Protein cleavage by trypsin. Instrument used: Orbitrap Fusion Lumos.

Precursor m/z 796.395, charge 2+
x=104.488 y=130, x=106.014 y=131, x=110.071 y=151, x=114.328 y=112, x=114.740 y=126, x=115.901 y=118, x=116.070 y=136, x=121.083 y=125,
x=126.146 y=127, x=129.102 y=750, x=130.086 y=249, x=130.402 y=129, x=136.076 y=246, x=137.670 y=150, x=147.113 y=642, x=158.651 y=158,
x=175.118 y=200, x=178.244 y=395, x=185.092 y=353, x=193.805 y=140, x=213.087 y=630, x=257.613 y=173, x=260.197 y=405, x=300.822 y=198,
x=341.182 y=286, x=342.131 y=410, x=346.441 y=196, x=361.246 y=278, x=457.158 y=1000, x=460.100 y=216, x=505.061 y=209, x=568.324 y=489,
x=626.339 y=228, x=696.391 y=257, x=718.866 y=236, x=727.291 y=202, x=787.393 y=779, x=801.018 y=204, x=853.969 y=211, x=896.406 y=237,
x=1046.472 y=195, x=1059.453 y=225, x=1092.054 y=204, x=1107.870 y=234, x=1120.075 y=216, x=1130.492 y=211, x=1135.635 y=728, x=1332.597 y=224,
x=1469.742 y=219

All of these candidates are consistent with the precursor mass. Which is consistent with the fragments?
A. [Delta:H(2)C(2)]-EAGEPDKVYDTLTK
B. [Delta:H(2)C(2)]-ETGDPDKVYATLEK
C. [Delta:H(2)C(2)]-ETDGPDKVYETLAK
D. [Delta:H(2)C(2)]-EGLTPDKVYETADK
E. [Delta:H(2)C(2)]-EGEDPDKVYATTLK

E fits best.

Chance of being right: 90%
Fragment annotation: b4 457.16 | precursor-H2O++ 787.39 | y1-H2O 129.10 | y10 1135.64 | y1 147.11 | b2 213.09 | y10++ 568.32 | b3 342.13 | y2 260.20 | a2 185.09 | internal PDK 341.18 | y3 361.25 | y6 696.39 | y1-NH3 130.09 | imm(Y) 136.08 | b8 896.41 | y13++ 718.87 | b9 1059.45 | b12 1332.60 | b10 1130.49